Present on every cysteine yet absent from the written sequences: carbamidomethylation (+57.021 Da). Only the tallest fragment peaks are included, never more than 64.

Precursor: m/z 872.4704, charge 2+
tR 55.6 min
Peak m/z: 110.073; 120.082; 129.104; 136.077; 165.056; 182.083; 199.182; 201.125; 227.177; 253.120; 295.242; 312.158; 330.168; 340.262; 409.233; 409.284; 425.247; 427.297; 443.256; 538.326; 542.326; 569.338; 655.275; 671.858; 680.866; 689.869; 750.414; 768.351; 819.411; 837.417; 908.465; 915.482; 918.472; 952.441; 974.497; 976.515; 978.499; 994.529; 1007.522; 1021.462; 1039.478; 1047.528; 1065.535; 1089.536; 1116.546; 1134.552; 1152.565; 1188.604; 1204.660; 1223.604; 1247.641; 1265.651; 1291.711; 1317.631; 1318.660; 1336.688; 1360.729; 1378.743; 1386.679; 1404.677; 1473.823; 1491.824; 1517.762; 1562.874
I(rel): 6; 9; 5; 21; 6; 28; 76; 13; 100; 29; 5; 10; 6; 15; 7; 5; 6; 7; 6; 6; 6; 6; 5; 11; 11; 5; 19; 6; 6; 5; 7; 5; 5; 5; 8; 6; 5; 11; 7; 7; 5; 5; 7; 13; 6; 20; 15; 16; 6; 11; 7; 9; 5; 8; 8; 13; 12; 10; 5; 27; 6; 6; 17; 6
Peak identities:
182.083,y1 +Y
253.120,y2 +A
750.414,y7
974.497,y9 +SH
1089.536,y10 +D
1188.604,y11 +V
1317.631,y12 +E
1404.677,y13 +S
1517.762,y14 +L
227.177,b2 +LL
340.262,b3 +L
427.297,b4 +S
994.529,b9
1204.660,b11 +PL
1291.711,b12 +S
1378.743,b13 +S
689.869,b13++
1491.824,b14 +L
1562.874,b15 +A
1386.679,y13-H2O
409.284,b4-H2O
538.326,b5-H2O
976.515,b9-H2O
1360.729,b13-H2O
680.866,b13-H2O++
1473.823,b14-H2O
199.182,a2
201.125,int. LS
312.158,int. LSE-H2O
330.168,int. LSE
443.256,int. LLSE
569.338,int. PLSSLA
110.073,Imm-H
136.077,Imm-Y
Best candidate: LLLSEVDSHPLSSLAY
ID confidence: almost certain, 99%
Lower-ranked matches: none
Formula: C79H126N18O26
Precursor mass error: +9.8 ppm
Share of listed intensity explained: 70%
Measured neutral mass: 1742.926 Da

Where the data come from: The sample was taken from Homo sapiens. MS/MS fragmentation: HCD.